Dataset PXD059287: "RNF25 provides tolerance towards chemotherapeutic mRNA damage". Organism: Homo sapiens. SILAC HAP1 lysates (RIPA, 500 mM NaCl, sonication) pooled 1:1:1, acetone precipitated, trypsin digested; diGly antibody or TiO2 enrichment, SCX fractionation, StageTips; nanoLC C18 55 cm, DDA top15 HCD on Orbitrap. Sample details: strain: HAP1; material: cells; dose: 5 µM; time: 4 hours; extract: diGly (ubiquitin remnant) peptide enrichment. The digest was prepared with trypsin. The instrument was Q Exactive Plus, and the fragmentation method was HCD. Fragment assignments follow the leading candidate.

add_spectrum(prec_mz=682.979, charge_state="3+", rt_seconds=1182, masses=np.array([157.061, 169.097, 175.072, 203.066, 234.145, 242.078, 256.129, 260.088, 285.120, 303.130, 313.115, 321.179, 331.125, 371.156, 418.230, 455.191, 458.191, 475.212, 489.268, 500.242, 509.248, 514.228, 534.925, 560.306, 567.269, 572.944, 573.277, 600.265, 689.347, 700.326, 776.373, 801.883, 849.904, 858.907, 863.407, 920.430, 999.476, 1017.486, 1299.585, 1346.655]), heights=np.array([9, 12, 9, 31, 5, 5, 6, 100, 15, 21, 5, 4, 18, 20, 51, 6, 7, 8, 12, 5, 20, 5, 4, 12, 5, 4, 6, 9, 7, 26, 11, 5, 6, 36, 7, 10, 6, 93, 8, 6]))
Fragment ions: 234.145 [y2], 321.179 [y3], 418.230 [y4], 489.268 [y5], 560.306 [y6], 689.347 [y7], 776.373 [y8], 863.407 [y9], 920.430 [y10], 1017.486 [y11], 509.248 [y11^2], 1346.655 [y13], 858.907 [y17^2], 203.066 [b2], 260.088 [b3], 331.125 [b4], 999.476 [y11-18], 500.242 [y11-18^2], 849.904 [y17-18^2], 242.078 [b3-18], 313.115 [b4-18], 175.072 [a2], 303.130 [a4], 169.097 [internal AP], 256.129 [internal PAS], 371.156 [internal PASD], 458.191 [internal PASDS], 700.326 [internal PASDSK[GG]]
ID: SDGAPASDSK[GG]PGSSEAAPSSK
Confidence: 99%
Alternative assignments: none found
PTMs: a diglycine remnant of ubiquitin on K10; Share of listed intensity explained: 87%; Taxon: Homo sapiens; Order not shown by the fragments: S1-D2, P5-D8, S9-K10, S20-K21